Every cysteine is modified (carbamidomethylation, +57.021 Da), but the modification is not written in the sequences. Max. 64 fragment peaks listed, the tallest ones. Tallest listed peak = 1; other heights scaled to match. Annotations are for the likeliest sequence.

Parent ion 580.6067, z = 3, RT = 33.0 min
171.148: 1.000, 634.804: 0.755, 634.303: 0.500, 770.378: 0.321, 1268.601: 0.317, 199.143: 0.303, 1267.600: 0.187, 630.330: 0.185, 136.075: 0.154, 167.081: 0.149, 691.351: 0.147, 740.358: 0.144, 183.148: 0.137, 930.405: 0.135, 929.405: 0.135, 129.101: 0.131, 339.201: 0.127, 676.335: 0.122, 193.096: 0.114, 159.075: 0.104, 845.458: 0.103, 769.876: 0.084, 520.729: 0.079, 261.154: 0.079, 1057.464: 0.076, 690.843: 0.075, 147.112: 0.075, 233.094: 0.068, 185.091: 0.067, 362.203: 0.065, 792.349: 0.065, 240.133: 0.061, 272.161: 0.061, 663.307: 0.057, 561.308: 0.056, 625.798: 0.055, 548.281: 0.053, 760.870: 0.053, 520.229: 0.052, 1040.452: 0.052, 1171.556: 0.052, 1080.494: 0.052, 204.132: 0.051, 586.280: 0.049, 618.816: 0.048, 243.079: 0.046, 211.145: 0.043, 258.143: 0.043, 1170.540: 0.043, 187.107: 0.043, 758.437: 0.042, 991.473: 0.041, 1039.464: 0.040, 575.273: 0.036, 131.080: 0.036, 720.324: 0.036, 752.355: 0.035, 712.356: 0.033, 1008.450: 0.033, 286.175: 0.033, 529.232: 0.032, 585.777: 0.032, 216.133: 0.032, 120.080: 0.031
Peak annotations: immonium F 120.080, immonium Y 136.075, a2 233.094, b2-H2O 243.079, y9(2+) 561.308, y10(2+) 618.816, y5 630.330, y11(2+) 676.335, y13(2+) 740.358, y6 758.437, y7 845.458
Likeliest peptide: EMGADDYLSKPFNPR
Estimated probability: 0.90
Modified residues: none
Molecular formula: C76H114N20O25S
Calculated monoisotopic mass: 1738.7985 Da
Precursor mass error: -0.1 ppm
Intensity explained: 13%
Cleavages seen: 7 of 14
Neutral mass: 1738.798 Da
Peptide ends: one end was not made by the enzyme
Order not fixed by the main ion series: E1-M2, G3-A4, Y7-L8, P11-R15

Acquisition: Digestion: trypsin. Instrument: Orbitrap Exploris 480 (fragmentation by HCD).